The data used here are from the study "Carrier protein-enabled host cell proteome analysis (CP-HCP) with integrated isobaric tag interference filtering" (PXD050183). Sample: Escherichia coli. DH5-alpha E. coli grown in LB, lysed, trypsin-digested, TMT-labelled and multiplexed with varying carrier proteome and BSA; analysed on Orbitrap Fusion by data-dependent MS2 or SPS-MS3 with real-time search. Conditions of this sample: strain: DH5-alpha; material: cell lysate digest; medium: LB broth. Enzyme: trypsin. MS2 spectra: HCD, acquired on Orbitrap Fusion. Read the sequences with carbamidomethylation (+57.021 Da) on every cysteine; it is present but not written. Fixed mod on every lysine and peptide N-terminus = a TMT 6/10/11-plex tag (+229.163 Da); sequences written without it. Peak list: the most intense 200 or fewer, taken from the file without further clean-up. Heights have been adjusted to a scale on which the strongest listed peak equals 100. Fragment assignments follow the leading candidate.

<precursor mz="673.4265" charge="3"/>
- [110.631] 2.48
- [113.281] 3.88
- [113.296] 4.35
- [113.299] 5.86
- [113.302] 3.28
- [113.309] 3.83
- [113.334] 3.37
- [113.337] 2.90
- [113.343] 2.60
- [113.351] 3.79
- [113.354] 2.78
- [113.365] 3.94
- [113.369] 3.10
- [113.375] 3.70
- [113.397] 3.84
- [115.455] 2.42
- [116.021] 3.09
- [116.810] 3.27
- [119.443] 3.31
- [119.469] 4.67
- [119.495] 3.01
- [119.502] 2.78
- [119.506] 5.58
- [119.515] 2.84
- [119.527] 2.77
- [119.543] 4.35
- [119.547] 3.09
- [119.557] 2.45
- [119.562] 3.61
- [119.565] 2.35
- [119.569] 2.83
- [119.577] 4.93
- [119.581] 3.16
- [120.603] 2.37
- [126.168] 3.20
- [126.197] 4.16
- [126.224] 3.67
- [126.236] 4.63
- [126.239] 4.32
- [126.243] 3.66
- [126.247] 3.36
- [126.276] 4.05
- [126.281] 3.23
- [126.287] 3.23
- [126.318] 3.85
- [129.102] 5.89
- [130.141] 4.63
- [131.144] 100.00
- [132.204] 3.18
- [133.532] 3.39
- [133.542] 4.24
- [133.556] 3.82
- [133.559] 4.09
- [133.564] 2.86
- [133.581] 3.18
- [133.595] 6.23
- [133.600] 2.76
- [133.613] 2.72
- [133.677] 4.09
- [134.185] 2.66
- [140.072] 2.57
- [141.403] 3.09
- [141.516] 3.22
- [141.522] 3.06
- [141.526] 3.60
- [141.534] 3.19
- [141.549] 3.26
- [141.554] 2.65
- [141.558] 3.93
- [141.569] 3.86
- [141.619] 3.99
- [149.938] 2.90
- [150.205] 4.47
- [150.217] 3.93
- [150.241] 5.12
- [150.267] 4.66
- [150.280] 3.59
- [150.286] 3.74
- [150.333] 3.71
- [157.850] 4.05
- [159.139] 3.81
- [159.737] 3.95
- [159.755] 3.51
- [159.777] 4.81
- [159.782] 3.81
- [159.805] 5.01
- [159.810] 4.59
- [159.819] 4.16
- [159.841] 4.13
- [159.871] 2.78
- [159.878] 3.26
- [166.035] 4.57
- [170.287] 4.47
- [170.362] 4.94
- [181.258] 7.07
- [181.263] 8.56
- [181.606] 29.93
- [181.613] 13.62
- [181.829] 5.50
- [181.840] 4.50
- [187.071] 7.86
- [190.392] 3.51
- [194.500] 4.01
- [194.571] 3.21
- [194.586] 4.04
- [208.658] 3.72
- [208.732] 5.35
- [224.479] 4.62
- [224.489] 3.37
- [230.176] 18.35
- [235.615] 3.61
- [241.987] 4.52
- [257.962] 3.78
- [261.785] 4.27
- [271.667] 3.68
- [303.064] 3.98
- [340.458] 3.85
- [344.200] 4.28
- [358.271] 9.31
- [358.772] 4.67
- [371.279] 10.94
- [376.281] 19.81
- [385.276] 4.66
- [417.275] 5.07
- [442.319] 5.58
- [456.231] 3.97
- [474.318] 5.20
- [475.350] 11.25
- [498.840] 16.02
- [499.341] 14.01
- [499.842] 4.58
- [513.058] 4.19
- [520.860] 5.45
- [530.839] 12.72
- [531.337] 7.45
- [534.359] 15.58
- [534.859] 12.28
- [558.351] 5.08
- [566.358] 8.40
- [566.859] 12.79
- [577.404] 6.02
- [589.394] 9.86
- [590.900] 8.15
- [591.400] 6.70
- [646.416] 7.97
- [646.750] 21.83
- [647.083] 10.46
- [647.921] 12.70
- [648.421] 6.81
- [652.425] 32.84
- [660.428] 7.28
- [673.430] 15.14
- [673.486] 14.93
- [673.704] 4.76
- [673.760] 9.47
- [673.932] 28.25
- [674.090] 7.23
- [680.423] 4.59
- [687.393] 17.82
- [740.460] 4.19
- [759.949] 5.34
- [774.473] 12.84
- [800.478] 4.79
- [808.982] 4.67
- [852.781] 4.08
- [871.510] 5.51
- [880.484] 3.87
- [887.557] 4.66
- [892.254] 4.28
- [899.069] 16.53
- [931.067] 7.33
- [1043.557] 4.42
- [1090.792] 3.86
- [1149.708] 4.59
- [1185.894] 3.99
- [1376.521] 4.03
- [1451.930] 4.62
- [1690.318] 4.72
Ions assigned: 130.141 is reporter ion; 131.144 is reporter ion; 358.271 is y1-H2O; 376.281 is y1; 417.275 is b3^2; 475.350 is y2; 530.839 is b5^2; 531.337 is b5^2 13C; 566.358 is b6^2; 589.394 is y3; 660.428 is y4; 673.430 is precursor^3; 673.760 is precursor^3 13C; 674.090 is precursor^3 13C2; 774.473 is y5; 887.557 is y6
Candidate sequences:
1. KM[Oxidation]VINALNANVK (90%)
Molecular formula: C81[13C]12H163N20[15N]3O23S
Calculated mass: 2017.2327 Da
Precursor error: +12.4 ppm
Explained intensity: 21%
Bond coverage: 8 of 11
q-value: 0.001
Protein: Malate synthase A (aceB, P08997)
Observed mass: 2017.258 Da